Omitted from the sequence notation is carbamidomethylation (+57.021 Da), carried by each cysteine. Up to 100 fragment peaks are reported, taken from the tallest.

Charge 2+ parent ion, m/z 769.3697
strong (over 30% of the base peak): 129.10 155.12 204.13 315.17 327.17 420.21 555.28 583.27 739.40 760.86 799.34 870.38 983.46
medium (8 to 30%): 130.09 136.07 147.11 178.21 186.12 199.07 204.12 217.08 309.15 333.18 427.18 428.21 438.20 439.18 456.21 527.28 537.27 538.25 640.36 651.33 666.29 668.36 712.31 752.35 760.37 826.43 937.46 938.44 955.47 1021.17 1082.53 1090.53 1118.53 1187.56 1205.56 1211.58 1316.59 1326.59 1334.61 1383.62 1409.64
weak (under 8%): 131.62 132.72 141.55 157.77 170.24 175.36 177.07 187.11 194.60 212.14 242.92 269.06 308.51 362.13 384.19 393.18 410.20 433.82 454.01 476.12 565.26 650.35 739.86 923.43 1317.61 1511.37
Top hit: [Delta:H(2)C(2)]-KGDEVLASEYSEGK [0.90]
Mods: an acetaldehyde adduct on the N-terminus
Theoretical neutral mass: 1536.7308 Da
Mass error: -3.8 ppm
Explained intensity: 87%
Source protein: Hypothetical lipoprotein (Fjoh_0663, A5FM71)
Position in protein: 460-473
Protein's organism: Flavobacterium johnsoniae
Observed mass: 1536.725 Da
Residues the ladder does not order: none
Assignments: y1-H2O 129.10, y1-NH3 130.09, imm(Y) 136.07, y1 147.11, b1 155.12, y2-H2O 186.12, y2-NH3 187.11, int SE-H2O 199.07, y2 204.13, b2 212.14, int SE 217.08, b3-H2O 309.15, y3-H2O 315.17, b3 327.17, y3 333.18, y4 420.21, y8-NH3^2+ 427.18, a4 428.21, b4-H2O 438.20, b4-NH3 439.18, b4 456.21, a5 527.28, b5-H2O 537.27, b5-NH3 538.25, b5 555.28, y5-H2O 565.26, y5 583.27, a6 640.36, b6-H2O 650.35, b6-NH3 651.33, b6 668.36, y6 712.31, b7 739.40, parent-H2O^2+ 760.37, parent-NH3^2+ 760.86, y7 799.34, b8 826.43, y8 870.38, b9-H2O 937.46, b9-NH3 938.44, b9 955.47, y9 983.46, y10 1082.53, a10 1090.53, b10 1118.53, b11-H2O 1187.56, b11 1205.56, y11 1211.58, b12-H2O 1316.59, y12 1326.59, b12 1334.61, y13 1383.62

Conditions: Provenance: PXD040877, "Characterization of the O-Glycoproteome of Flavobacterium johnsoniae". The specimen is from Flavobacterium johnsoniae UW101. Sample conditions: strain: UW101; extract: SDS-PAGE gel bands, trypsin digest. Digestion was done with trypsin. MS used: Orbitrap Fusion Lumos.